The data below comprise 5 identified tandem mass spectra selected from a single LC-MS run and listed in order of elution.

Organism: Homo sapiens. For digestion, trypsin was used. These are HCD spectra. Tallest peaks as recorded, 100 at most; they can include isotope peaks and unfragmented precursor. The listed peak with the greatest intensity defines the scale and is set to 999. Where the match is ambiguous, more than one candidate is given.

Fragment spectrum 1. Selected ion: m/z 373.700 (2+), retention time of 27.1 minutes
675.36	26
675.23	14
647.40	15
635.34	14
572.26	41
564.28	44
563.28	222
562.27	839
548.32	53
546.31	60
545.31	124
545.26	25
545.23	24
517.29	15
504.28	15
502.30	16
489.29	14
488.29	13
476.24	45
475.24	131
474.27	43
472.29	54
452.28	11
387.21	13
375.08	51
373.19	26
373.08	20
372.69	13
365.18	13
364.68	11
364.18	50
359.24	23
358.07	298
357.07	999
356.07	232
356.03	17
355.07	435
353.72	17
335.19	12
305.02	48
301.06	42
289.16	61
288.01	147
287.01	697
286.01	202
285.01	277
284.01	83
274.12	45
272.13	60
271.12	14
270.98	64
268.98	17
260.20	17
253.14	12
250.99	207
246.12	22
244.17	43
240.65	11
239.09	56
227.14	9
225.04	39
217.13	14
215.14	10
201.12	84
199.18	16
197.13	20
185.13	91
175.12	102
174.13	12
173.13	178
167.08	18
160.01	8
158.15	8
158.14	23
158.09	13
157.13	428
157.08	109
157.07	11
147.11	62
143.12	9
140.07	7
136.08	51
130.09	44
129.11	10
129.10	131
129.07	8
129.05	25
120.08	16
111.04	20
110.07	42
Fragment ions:
  175.12 y1 +R
  289.16 y2 +N
  475.24 y3 +W
  562.27 y4 +S
  675.36 y5 +L
  185.13 b2 +AL
  158.09 y1-NH3
  272.13 y2-NH3
  157.13 a2
  244.17 a3
  158.14 a2 iso1
  476.24 y3 iso1
  563.28 y4 iso1
  564.28 y4 iso2
Peptide call: ALSWNR, 0.98
Bonds covered: 5 of 5

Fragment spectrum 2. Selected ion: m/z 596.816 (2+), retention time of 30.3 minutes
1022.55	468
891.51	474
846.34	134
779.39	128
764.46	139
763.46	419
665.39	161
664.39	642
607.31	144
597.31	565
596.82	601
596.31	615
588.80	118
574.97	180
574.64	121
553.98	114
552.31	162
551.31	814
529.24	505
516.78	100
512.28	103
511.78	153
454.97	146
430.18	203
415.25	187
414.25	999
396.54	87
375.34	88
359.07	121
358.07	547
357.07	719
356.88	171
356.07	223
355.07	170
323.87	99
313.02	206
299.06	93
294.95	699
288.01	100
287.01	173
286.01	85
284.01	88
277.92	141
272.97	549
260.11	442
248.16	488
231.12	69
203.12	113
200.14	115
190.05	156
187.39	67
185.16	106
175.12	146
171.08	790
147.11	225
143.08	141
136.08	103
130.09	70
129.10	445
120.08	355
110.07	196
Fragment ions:
  175.12 y1 +R
  414.25 y4 +PAA
  551.31 y5 +H
  664.39 y6 +L
  763.46 y7 +V
  891.51 y8 +Q
  1022.55 y9 +M
  511.78 y9++
  171.08 b1 +[+42.0106]-Q
  430.18 b3 +MQ
  529.24 b4 +V
  779.39 b6 +LH
  143.08 a1
  596.82 precursor++
  260.11 internal MQ
  110.07 immonium H
  415.25 y4 iso1
  512.28 y9++ iso1
  552.31 y5 iso1
  665.39 y6 iso1
  764.46 y7 iso1
Peptide call: [+42.0106]-QMQVLHPAAR, 0.99
Bonds covered: 7 of 9

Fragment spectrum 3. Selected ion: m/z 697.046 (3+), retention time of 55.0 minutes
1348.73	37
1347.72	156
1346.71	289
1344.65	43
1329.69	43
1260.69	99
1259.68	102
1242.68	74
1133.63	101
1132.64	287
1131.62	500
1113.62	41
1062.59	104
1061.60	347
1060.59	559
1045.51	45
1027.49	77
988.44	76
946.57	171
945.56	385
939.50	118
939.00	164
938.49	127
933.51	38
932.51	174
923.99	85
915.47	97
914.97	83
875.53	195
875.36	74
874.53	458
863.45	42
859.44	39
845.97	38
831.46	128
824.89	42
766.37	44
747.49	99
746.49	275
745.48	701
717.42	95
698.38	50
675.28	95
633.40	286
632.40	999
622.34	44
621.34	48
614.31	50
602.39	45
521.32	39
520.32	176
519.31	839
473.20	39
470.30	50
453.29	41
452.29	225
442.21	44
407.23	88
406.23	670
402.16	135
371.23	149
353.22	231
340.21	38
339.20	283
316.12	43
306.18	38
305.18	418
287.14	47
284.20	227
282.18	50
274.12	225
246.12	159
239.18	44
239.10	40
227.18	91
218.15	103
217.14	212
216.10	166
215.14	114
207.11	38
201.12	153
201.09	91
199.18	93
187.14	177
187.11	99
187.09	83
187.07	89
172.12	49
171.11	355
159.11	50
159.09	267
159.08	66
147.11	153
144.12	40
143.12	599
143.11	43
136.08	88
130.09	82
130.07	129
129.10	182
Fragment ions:
  147.11 y1 +K
  218.15 y2 +A
  305.18 y3 +S
  406.23 y4 +T
  519.31 y5 +L
  632.40 y6 +L
  745.48 y7 +L
  874.53 y8 +E
  945.56 y9 +A
  1060.59 y10 +D
  1131.62 y11 +A
  1259.68 y12 +Q
  1346.71 y13 +S
  171.11 b2 +GI
  284.20 b3 +L
  371.23 b4 +S
  470.30 b5 +V
  1344.65 b13
  129.10 y1-H2O
  130.09 y1-NH3
  201.12 y2-NH3
  1113.62 y11-H2O
  621.34 y12-H2O++
  1329.69 y13-NH3
  353.22 b4-H2O
  452.29 b5-H2O
  143.12 a2
  159.08 internal SA
  159.11 internal SV-CO
  187.07 internal AD
  187.11 internal SV
  187.14 internal LT-CO
  199.18 internal IL-CO
  201.09 internal AE
  215.14 internal LT
  216.10 internal SQ
  227.18 internal IL
  246.12 internal SW-CO
  274.12 internal SW
  287.14 internal SQA
  316.12 internal DAE
  402.16 internal SQAD
  159.09 immonium W
  144.12 a2 iso1
  172.12 b2 iso1
  306.18 y3 iso1
  407.23 y4 iso1
  453.29 b5-H2O iso1
  520.32 y5 iso1
  633.40 y6 iso1
  746.49 y7 iso1
  747.49 y7 iso2
  875.53 y8 iso1
  946.57 y9 iso1
  1061.60 y10 iso1
  1260.69 y12 iso1
  1347.72 y13 iso1
  1348.73 y13 iso2
Peptide call: GILSVSWSQADAELLLTSAK, 0.99
Bonds covered: 17 of 19

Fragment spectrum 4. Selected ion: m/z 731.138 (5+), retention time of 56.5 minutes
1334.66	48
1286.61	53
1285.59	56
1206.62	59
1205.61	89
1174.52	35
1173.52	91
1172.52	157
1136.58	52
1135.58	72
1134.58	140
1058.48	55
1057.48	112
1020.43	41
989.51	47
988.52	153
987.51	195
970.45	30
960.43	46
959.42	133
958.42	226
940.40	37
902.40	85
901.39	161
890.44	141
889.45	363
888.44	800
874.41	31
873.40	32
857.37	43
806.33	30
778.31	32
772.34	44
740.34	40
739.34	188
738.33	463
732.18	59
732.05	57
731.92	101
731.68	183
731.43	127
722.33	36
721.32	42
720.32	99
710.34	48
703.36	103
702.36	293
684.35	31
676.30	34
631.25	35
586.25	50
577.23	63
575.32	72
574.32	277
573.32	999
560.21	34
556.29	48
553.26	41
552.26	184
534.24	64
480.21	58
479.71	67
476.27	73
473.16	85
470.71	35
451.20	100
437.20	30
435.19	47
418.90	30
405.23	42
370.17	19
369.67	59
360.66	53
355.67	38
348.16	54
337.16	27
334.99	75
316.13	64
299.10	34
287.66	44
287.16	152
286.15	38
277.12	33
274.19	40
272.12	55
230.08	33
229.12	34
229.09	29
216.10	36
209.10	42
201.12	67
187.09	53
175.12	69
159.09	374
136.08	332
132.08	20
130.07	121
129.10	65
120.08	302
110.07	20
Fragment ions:
  175.12 y1 +R
  274.19 y2 +V
  405.23 y3 +M
  476.27 y4 +A
  573.32 y5 +P
  287.16 y5++
  702.36 y6 +E
  888.44 y7 +W
  987.51 y8 +V
  1134.58 y9 +F
  1205.61 y10 +A
  1334.66 y11 +E
  209.10 b2 +HA
  337.16 b3 +Q
  451.20 b5 +GG
  552.26 b6 +T
  738.33 b7 +W
  369.67 b7++
  901.39 b8 +Y
  958.42 b9 +G
  479.71 b9++
  1057.48 b10 +V
  1172.52 b11 +D
  1285.59 b12 +I
  556.29 y5-NH3
  684.35 y6-H2O
  534.24 b6-H2O
  720.32 b7-H2O
  360.66 b7-H2O++
  940.40 b9-H2O
  470.71 b9-H2O++
  1020.43 b19-NH3++
  710.34 a7
  873.40 a8
  201.12 internal DI-CO
  229.09 internal NN
  229.12 internal DI
  230.08 internal DN
  272.12 internal GVD
  277.12 internal FE
  286.15 internal VW
  316.13 internal WE
  348.16 internal FEA
  435.19 internal YGVD
  473.16 internal NNED
  110.07 immonium H
  120.08 immonium F
  136.08 immonium Y
  159.09 immonium W
  287.66 y5++ iso1
  370.17 b7++ iso1
  480.21 b9++ iso1
  553.26 b6 iso1
  574.32 y5 iso1
  575.32 y5 iso2
  703.36 y6 iso1
  721.32 b7-H2O iso1
  722.33 b7-H2O iso2
  739.34 b7 iso1
  740.34 b7 iso2
  889.45 y7 iso1
  890.44 y7 iso2
  902.40 b8 iso1
  959.42 b9 iso1
  960.43 b9 iso2
  988.52 y8 iso1
  989.51 y8 iso2
  1058.48 b10 iso1
  1135.58 y9 iso1
  1136.58 y9 iso2
  1173.52 b11 iso1
  1174.52 b11 iso2
  1206.62 y10 iso1
  1286.61 b12 iso1
Peptide call: HAQGGTWYGVDINNEDIADNFEAFVWEPAMVR, 0.99
Bonds covered: 21 of 31

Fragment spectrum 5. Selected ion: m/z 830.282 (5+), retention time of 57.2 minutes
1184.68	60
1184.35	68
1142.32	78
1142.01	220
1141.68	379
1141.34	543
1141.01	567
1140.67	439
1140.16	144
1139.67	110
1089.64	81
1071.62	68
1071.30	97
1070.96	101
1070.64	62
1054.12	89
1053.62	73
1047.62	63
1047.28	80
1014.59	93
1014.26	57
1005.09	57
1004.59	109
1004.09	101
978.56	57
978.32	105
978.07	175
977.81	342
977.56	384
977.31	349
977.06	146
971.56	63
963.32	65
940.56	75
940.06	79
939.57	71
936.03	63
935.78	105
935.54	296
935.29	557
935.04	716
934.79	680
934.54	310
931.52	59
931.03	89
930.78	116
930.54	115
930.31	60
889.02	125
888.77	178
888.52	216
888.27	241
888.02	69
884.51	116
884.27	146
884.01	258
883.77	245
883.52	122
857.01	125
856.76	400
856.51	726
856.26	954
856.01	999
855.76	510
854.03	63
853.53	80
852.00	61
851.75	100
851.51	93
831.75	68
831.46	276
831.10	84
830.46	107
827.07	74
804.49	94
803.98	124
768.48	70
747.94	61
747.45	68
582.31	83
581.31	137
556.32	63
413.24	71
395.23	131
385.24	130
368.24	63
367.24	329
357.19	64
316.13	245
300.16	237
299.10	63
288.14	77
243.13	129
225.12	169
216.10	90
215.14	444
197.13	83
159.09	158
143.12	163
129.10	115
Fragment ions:
  556.32 y5
  768.48 y7 +IV
  883.52 y8 +D
  747.45 y13++
  803.98 y14++ +L
  853.53 y15++ +V
  939.57 y17++ +TA
  1004.09 y18++ +E
  1053.62 y19++ +V
  1139.67 y21++ +TA
  1070.64 y29+++
  1140.67 y31+++ +PL
  243.13 b2 +EL
  300.16 b3 +G
  413.24 b4 +I
  129.10 y1-H2O
  930.54 y17-H2O++
  225.12 b2-H2O
  395.23 b4-H2O
  581.31 b5-H2O
  977.06 b17-H2O++
  215.14 a2
  385.24 a4
  357.19 internal GIW
  159.09 immonium W
  582.31 b5-H2O iso1
  804.49 y14++ iso1
  854.03 y15++ iso1
  1004.59 y18++ iso1
  1005.09 y18++ iso2
  1054.12 y19++ iso1
  1140.16 y21++ iso1
  1141.01 y31+++ iso1
  1141.34 y31+++ iso2
  1141.68 y31+++ iso3
Peptide call: ELGIWEPLAVKLQTYKTAVETAVLLLRIDDIVSGHKK, 0.90
Bonds covered: 15 of 36